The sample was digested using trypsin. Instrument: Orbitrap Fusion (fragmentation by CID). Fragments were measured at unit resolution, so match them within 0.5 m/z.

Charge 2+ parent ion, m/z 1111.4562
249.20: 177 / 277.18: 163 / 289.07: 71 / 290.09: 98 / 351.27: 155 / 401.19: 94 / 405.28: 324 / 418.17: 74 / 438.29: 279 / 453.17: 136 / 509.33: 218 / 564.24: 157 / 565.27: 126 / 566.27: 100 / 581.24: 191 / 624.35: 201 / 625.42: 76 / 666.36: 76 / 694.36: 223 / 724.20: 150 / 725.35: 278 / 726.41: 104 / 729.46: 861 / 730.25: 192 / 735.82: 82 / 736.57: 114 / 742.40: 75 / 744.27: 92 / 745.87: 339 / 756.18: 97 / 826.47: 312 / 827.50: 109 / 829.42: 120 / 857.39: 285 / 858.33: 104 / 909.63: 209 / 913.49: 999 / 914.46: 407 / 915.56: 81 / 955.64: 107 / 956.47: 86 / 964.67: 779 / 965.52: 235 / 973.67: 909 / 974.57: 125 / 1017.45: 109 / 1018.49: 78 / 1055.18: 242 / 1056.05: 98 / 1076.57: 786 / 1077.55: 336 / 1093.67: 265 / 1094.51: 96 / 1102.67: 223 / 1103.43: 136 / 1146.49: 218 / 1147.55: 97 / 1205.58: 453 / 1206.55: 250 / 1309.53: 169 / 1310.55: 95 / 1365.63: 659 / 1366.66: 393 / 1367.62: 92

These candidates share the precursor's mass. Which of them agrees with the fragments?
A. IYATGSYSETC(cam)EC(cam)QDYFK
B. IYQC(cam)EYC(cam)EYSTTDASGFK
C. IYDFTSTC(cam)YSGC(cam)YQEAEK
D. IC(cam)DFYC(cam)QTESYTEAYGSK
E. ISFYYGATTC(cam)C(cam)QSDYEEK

The answer is B, IYQC(cam)EYC(cam)EYSTTDASGFK. b and y ions matched: 5 for A, 22 for B, 4 for C, 2 for D and 3 for E.

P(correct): 99%
Peak identities: {"y9": 913.49, "y16++": 973.67, "y10": 1076.57, "y12": 1365.63, "y11": 1205.58, "y9 M+1": 914.46, "y12 M+1": 1366.66, "y10 M+1": 1077.55, "b3": 405.28, "y8": 826.47, "b6": 857.39, "y4": 438.29, "y7": 725.35, "y11 M+1": 1206.55, "y17++": 1055.18, "b5": 694.36, "prec-H2O++": 1102.67, "b8": 1146.49, "y5": 509.33, "y15++": 909.63, "y6": 624.35, "a2": 249.20, "b9": 1309.53, "b2": 277.18, "y3": 351.27, "b4": 565.27, "a6 or y14++": 829.42, "b7": 1017.45, "y8 M+1": 827.50, "y7 M+1": 726.41, "b6 M+1": 858.33, "b8 M+1": 1147.55, "b9 M+1": 1310.55, "b7 M+1": 1018.49, "a5": 666.36, "y6 M+1": 625.42}